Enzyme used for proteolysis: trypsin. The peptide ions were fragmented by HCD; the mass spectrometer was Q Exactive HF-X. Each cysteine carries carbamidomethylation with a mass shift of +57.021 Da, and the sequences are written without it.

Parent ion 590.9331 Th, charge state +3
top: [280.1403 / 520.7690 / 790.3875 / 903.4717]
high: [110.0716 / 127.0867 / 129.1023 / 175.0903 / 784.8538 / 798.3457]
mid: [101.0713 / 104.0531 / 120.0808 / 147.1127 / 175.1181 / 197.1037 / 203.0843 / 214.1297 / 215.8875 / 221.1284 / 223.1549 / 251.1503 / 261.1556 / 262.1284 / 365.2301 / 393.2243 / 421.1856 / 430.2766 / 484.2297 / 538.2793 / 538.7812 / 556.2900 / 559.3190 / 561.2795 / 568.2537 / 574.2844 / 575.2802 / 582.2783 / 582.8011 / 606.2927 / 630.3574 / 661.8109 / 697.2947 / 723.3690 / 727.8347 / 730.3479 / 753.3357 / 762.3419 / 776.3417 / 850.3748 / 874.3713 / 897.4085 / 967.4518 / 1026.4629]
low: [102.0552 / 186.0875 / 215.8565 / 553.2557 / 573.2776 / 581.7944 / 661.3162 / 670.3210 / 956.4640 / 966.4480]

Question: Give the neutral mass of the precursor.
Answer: A neutral mass of 1769.777 Da follows from (m/z − 1.00728) × 3.

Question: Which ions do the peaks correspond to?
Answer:
mz,ion
147.1127,y1 +K
261.1556,y2 +N
421.1856,y3 +C
568.2537,y4 +F
697.2947,y5 +E
798.3457,y6 +T
897.4085,y7 +V
1026.4629,y8 +E
606.2927,y10^2 +GK
670.3210,y11^2 +Q
727.8347,y12^2 +D
784.8538,y13^2 +N
850.3748,y14^2 +M
203.0843,b2 +AM
874.3713,b8
129.1023,y1-H2O
661.3162,y11-H2O^2
661.8109,y11-NH3^2
776.3417,y13-NH3^2
175.0903,a2
101.0713,imm(Q)
102.0552,imm(E)
104.0531,imm(M)
120.0808,imm(F)

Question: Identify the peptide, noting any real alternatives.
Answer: AMNDQGKEVTEFCNK
Probability correct: 0.99
Probably co-isolated: AAHLCAEAALR [z=2] - y1 175.1181, b3 280.1403, b4 393.2243, y4 430.2766, b5 553.2557, y5 559.3190, y6 630.3574, b7 753.3357, y7 790.3875, y8 903.4717